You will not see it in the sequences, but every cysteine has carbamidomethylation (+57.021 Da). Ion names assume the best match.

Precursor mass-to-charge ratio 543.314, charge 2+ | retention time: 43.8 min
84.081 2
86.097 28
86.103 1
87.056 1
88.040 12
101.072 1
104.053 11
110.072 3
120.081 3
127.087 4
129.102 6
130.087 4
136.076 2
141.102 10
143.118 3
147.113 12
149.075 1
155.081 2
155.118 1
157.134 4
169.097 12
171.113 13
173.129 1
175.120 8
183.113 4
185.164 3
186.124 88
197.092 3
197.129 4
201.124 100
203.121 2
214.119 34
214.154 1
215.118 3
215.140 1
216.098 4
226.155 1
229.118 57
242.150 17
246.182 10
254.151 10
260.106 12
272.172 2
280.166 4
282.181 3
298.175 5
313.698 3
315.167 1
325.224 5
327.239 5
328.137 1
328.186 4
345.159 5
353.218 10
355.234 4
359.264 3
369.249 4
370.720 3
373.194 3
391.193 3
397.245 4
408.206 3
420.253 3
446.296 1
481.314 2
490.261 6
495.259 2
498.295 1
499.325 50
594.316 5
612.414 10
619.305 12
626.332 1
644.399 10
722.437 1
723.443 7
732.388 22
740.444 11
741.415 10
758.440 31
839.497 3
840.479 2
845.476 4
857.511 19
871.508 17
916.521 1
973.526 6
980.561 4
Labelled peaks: {"147.113": "y1", "246.182": "y2", "359.264": "y3", "446.296": "y4", "644.399": "y6", "758.440": "y7", "857.511": "y8", "229.118": "b2", "328.186": "b3", "129.102": "y1-H2O", "130.087": "y1-NH3", "313.698": "y6-H2O++", "741.415": "y7-NH3", "370.720": "y7-H2O++", "839.497": "y8-H2O", "840.479": "y8-NH3", "420.253": "y8-H2O++", "88.040": "a1", "201.124": "a2", "280.166": "int PSL-H2O", "298.175": "int PSL", "315.167": "int VNT", "397.245": "int PSLV", "84.081": "imm K-NH3", "86.097": "imm L/I", "87.056": "imm N"}
Rank 1: DLVNTPSLVK
Reliability: very strong
Modifications: none
Calculated monoisotopic mass: 1084.6128 Da
Bonds covered: 7 of 9
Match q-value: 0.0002
Taxon: Frankia alni

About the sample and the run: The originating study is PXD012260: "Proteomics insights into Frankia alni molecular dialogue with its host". Derived from Frankia alni ACN14a. Sample conditions: strain: ACN14a. Enzymatic digestion was performed using trypsin. Mass spectrometer used: Q Exactive.